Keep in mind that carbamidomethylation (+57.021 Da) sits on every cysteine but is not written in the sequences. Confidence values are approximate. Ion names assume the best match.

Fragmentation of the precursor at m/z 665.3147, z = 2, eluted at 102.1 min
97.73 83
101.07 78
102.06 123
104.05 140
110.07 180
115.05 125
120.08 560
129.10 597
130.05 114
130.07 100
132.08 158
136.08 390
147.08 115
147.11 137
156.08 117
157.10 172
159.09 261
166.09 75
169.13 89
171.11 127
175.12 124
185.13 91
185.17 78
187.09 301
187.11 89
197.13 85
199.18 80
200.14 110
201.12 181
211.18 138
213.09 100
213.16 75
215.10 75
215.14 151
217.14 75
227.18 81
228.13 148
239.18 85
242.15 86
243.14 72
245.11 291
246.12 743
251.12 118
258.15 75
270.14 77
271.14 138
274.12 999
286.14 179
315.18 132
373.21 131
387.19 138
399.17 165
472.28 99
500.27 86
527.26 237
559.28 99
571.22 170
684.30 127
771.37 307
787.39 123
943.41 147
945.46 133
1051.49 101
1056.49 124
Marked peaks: 102.06: imm E | 130.05: y1-H2O | 159.09: imm W | 245.11: y2 | 246.12: a2 | 274.12: b2 | 286.14: int LGD | 373.21: y3 | 527.26: int PDWK | 559.28: y4 | 771.37: y6 | 943.41: y8 | 1056.49: y9
Putative peptide: SWLGDPDWKPE
Est. probability: 99%
Chemical formula: C62H84N14O19
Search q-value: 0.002
Cleavage: one end was not made by the enzyme

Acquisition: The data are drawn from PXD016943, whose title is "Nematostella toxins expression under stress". The material is from Nematostella vectensis. Sample conditions: material: whole polyps (3 females pooled); strain: North Carolina population; treatment: control (20 °C, normal conditions). The digest was prepared with trypsin. The measurements used Q Exactive as the mass spectrometer and HCD for fragmentation.